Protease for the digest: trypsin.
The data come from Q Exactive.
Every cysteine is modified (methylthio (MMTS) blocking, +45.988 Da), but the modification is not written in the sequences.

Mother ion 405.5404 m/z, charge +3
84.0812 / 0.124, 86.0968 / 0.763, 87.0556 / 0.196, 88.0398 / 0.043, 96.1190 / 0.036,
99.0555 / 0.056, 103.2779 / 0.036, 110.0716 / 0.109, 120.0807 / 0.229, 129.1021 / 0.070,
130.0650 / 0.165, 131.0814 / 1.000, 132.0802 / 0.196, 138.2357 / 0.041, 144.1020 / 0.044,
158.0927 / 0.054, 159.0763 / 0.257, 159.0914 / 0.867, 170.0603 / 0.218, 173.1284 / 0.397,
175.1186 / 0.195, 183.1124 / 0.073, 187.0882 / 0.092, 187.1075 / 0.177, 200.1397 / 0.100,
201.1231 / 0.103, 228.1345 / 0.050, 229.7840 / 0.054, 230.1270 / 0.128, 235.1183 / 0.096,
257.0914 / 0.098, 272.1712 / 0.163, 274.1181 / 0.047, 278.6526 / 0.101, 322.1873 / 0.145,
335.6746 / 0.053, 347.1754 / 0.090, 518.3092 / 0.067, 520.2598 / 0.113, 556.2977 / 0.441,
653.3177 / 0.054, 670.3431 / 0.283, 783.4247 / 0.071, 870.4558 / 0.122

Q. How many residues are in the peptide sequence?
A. Residues: 10.

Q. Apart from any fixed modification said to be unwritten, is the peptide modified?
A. No.

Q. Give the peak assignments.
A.
175.12 y1 +R
322.19 y2 +F
230.13 y3 2+ +H
556.30 y4 +P
278.65 y4 2+
670.34 y5 +N
335.67 y5 2+
783.42 y6 +I
870.46 y7 +S
159.08 b2 +SA
158.09 y1-NH3
653.32 y5-NH3
520.26 y8-NH3 2+
131.08 a2
173.13 SI-CO internal
183.11 SI-H2O internal
200.14 IN-CO internal
201.12 SI internal
228.13 IN internal
235.12 PH internal
274.12 WS internal
86.10 imm L/I
87.06 imm N
110.07 imm H
120.08 imm F
159.09 imm W

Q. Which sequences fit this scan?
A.
1. SAWSINPHFR [0.99]